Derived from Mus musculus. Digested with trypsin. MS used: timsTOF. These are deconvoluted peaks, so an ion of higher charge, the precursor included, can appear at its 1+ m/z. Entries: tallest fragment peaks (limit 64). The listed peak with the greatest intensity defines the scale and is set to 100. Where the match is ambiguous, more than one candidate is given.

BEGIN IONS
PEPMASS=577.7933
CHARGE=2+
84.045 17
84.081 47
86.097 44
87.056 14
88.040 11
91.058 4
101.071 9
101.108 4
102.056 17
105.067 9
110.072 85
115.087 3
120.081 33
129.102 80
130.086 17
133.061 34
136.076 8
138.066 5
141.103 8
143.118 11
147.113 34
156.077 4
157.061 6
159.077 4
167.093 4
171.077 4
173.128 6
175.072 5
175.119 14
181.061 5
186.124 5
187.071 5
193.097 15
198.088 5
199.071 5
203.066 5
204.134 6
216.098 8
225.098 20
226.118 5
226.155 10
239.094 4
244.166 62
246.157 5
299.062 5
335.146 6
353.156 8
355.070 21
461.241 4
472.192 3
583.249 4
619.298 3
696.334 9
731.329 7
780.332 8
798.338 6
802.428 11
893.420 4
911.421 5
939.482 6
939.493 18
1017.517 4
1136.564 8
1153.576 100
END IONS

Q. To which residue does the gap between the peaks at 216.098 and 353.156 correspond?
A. The separation is 137.058, consistent with histidine (H) at residue mass 137.059.

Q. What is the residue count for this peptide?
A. The peptide is 11 residues long.

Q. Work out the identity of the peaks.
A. 147.113 (y1 +K); 244.166 (y2 +P); 802.428 (y8); 939.493 (y9 +H); 216.098 (b2 +SQ); 353.156 (b3 +H); 798.338 (b8); 911.421 (b9 +L); 129.102 (y1-H2O); 130.086 (y1-NH3); 226.155 (y2-H2O); 461.241 (y9-H2O²⁺); 198.088 (b2-H2O); 199.071 (b2-NH3); 335.146 (b3-H2O); 780.332 (b8-H2O); 893.420 (b9-H2O); 84.045 (Imm-Q-NH3); 84.081 (Imm-K-NH3); 86.097 (Imm-L/I); 88.040 (Imm-D); 101.071 (Imm-Q); 101.108 (Imm-K); 110.072 (Imm-H)

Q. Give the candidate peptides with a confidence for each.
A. SQHSADTALPK
Confidence in the match: very high, 99%

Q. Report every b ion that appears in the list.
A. b2, b3, b8 and b9.

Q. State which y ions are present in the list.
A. y1, y2, y8 and y9.

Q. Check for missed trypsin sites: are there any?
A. No missed cleavages.